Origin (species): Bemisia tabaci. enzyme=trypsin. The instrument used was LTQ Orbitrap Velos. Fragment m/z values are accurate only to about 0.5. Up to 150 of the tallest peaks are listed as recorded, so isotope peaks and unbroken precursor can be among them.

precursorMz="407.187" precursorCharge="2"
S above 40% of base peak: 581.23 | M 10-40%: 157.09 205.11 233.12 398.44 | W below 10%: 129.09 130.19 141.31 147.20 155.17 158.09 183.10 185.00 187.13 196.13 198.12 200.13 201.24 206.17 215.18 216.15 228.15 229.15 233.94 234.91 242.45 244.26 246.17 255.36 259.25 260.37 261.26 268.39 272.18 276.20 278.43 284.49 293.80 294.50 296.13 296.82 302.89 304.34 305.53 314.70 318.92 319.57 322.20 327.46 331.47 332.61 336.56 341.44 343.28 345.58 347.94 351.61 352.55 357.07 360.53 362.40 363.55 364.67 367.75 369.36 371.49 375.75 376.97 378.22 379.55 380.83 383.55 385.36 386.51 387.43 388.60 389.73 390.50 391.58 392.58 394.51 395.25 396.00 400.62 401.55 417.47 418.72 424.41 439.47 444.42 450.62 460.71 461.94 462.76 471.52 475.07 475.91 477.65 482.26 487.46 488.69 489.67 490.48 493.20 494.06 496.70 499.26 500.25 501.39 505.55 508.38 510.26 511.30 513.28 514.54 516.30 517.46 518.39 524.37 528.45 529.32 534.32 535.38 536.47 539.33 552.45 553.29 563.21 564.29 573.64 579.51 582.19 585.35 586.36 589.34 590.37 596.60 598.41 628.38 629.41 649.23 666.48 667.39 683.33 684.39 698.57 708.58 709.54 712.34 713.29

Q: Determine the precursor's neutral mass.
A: Computed: 812.359 Da. Method: (m/z − 1.00728) × 2.

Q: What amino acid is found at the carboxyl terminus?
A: Lysine, i.e. K.

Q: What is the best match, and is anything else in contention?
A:
1. TMATIC[Methylthio]K (99%)

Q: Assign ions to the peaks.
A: 510.26 -> y4, 581.23 -> y5, 712.34 -> y6, 233.12 -> b2, 205.11 -> a2, 398.44 -> parent-H2O++, 511.30 -> y4 iso1, 582.19 -> y5 iso1, 713.29 -> y6 iso1

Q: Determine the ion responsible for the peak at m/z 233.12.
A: The signal at m/z 233.12 is annotated b2: the first 2 residues (TM), charge 1+.

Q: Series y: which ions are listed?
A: y4, y5 and y6.

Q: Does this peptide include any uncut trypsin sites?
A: None present.